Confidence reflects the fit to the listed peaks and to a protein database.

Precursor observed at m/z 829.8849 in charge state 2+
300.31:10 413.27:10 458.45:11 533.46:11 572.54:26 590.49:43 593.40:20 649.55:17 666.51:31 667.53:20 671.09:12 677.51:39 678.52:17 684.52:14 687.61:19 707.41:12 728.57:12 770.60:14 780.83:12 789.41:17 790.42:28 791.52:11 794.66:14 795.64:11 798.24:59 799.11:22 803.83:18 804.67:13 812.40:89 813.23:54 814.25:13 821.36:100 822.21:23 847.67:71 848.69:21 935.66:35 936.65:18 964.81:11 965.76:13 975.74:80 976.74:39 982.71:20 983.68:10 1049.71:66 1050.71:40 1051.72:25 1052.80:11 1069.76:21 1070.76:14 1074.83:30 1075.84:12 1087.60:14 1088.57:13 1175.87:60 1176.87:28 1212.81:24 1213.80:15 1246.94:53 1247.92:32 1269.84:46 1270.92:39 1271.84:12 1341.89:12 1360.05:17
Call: FGNAGYNTM(ox)DNGLLR (prob. 0.99)
Modifications: oxidation on M9 | Chemical formula: C70H107N21O24S | Calculated monoisotopic mass: 1657.7519 Da | Mass error: +2.0 ppm | Explained intensity: 29% | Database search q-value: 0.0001
Fragment assignments: y4 = 458.45 | y5 +N = 572.54 | y6 +D = 687.61 | y8 +TM(ox) = 935.66 | y9 +N = 1049.71 | y10 +Y = 1212.81 | y11 +G = 1269.84 | y12++ +A = 671.09 | b10 = 1087.60 | b6-NH3 = 593.40 | b7-NH3 = 707.41 | p-H2O++ = 821.36 | y8 iso1 = 936.65 | y9 iso1 = 1050.71 | y10 iso1 = 1213.80 | y11 iso1 = 1270.92

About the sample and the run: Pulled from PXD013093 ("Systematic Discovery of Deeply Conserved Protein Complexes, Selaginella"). The sample was sourced from Selaginella moellendorffii. Sample conditions: run type: fraction series; material: green tissue; extract: native protein extract, size exclusion chromatography; fraction: SEC fraction 26. The protease here was trypsin. Acquisition was done on Orbitrap Fusion Lumos. Fragment masses are of low resolution, good to about 0.5 m/z.